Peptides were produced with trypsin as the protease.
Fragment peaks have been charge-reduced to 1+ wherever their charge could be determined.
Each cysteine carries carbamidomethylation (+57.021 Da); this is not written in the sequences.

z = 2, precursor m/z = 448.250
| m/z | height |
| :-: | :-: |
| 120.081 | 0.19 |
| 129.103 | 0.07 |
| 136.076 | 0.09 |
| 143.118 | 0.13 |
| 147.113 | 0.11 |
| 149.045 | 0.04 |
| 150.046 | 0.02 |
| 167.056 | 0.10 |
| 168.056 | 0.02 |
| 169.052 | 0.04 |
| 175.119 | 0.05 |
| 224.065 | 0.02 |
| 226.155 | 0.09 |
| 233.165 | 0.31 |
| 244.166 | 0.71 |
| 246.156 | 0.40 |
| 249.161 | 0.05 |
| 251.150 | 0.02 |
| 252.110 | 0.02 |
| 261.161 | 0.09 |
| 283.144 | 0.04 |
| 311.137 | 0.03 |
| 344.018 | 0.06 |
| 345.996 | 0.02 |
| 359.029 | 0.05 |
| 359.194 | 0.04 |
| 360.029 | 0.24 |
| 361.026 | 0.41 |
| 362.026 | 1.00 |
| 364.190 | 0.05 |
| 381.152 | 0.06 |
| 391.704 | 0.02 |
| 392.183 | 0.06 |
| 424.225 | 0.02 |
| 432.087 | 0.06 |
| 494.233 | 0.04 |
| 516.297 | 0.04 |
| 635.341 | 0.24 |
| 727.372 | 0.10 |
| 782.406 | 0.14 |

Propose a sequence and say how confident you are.
LFYLDPK [0.98]

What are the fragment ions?
120.081 -> immonium F, 129.103 -> y1-H2O+, 136.076 -> immonium Y, 147.113 -> y1+, 226.155 -> y2-H2O+, 233.165 -> a2+, 244.166 -> y2+, 261.161 -> b2+, 359.194 -> y3+, 391.704 -> y6++, 392.183 -> int(YLD), 424.225 -> b3+, 635.341 -> y5+, 782.406 -> y6+

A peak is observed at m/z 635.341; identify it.
m/z 635.341 is assigned as y5+, that is, the last 5 residues (YLDPK), charge 1+.

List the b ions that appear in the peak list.
b2 and b3.

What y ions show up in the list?
y1, y2, y3, y5 and y6.